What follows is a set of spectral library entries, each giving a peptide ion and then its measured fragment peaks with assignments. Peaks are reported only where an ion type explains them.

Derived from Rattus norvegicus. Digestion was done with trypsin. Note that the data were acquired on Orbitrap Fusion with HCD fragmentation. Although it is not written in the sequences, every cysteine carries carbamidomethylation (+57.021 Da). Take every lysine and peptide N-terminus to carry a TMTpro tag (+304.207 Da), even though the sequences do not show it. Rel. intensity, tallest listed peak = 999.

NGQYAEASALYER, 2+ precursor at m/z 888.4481
136.076 270 immonium Y
158.092 141 y1-NH3
175.119 999 y1
287.135 156 y2-NH3
304.161 173 y2
305.214 329 cleaved tag
364.150 143 internal YAE
391.262 109 a1
419.257 582 b1
450.198 241 y3-NH3
467.224 121 y3
476.279 211 b2
576.341 160 a3
580.306 98 y4
604.336 528 b3
651.344 124 y5
738.379 139 y6
767.399 247 b4
809.414 535 y7
838.437 240 b5
879.941 112 p-NH3^2+
938.460 123 y8
967.479 237 b6
1009.495 196 y9
1010.497 235 y9 13C
1038.518 92 b7
1172.556 224 y10
1173.561 325 y10 13C
1357.636 149 y12
P(correct): 0.99

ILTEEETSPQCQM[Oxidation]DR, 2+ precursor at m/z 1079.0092
158.092 21 y1-NH3
175.119 387 y1
272.135 21 y2-H2O
290.146 51 y2
305.214 333 cleaved tag
373.183 35 y3-CH4SO
386.149 31 internal PQC
390.303 485 a1
418.298 853 b1
501.241 27 y4-CH4SO
503.388 30 a2
514.208 43 internal PQCQ
531.382 367 b2
604.434 24 a3
614.419 33 b3-H2O
632.429 139 b3
661.272 37 y5-CH4SO
725.269 20 y5
743.462 29 b4-H2O
761.472 141 b4
862.519 33 a5
886.382 184 y7-CH4SO
890.515 107 b5
933.353 24 y7-NH3
950.380 57 y7
973.415 110 y8-CH4SO
991.558 24 a6
1019.558 126 b6
1037.415 48 y8
1047.009 999 p-CH4SO^2+
1069.998 23 p-H2O^2+
1070.497 33 p-NH3^2+
1074.462 156 y9-CH4SO
1102.595 31 b7-H2O
1120.602 62 b7
1138.456 40 y9
1179.643 23 a8
1189.624 90 b8-H2O
1203.504 113 y10-CH4SO
1207.636 105 b8
1332.548 87 y11-CH4SO
1432.750 25 b10
1461.587 68 y12-CH4SO
1562.635 108 y13-CH4SO
1626.638 21 y13
1675.720 167 y14-CH4SO
P(correct): 0.99

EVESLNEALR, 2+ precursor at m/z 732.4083
158.092 131 y1-NH3
175.119 999 y1
271.176 95 y2-NH3
288.203 125 y2
305.214 688 cleaved tag
315.130 123 internal NEA
342.213 113 y3-NH3
359.240 542 y3
406.262 115 a1
434.257 633 b1
488.282 89 y4
505.331 59 a2
533.325 138 b2
585.298 115 y5-NH3
602.324 75 y5
662.367 284 b3
715.408 97 y6
723.399 76 p-H2O^2+
723.894 85 p-NH3^2+
749.398 330 b4
802.441 516 y7
844.472 84 b5-H2O
862.483 201 b5
931.484 148 y8
976.525 176 b6
1030.551 509 y9
1105.565 166 b7
1176.602 97 b8
P(correct): 0.90

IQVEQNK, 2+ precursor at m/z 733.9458
200.139 30 internal QV-CO
228.135 49 internal QV
305.215 832 cleaved tag
357.177 43 internal QVE
390.304 634 a1
418.299 999 b1
451.320 485 y1
518.363 82 a2
546.357 764 b2
565.363 327 y2
617.431 58 a3
645.426 274 b3
675.412 62 y3-H2O
676.395 134 y3-NH3
693.422 260 y3
724.940 55 p-H2O^2+
725.431 106 p-NH3^2+
746.473 43 a4
774.468 411 b4
804.452 76 y4-H2O
822.464 389 y4
874.532 89 a5
902.527 207 b5
921.532 206 y5
988.578 45 a6
1016.569 160 b6
1031.580 69 y6-H2O
1032.566 117 y6-NH3
1049.591 233 y6
P(correct): 0.99

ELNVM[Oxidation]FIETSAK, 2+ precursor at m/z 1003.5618
120.081 60 immonium F
228.134 49 internal LN
295.111 38 internal M[Oxidation]F
305.214 433 cleaved tag
361.154 32 internal NVM[Oxidation]
394.180 29 internal VM[Oxidation]F
406.262 227 a1
434.257 984 b1
451.320 880 y1
519.346 122 a2
522.357 402 y2
547.341 485 b2
609.389 470 y3
633.389 168 a3
661.384 999 b3
692.426 28 y4-H2O
710.437 536 y4
732.457 433 a4
760.452 658 b4
821.468 96 y5-H2O
839.479 461 y5
843.489 394 b5-CH4SO
907.491 252 b5
952.563 277 y6
971.560 839 p-CH4SO^2+
990.558 263 b6-CH4SO
1026.560 59 a6
1054.557 185 b6
1081.619 26 y7-H2O
1099.631 178 y7
1103.641 201 b7-CH4SO
1167.639 98 b7
1182.669 307 y8-CH4SO
1232.684 182 b8-CH4SO
1246.667 35 y8
1281.737 88 y9-CH4SO
1296.678 39 b8
1333.731 56 b9-CH4SO
1395.780 78 y10-CH4SO
1459.769 27 y10
1508.863 57 y11-CH4SO
P(correct): 0.99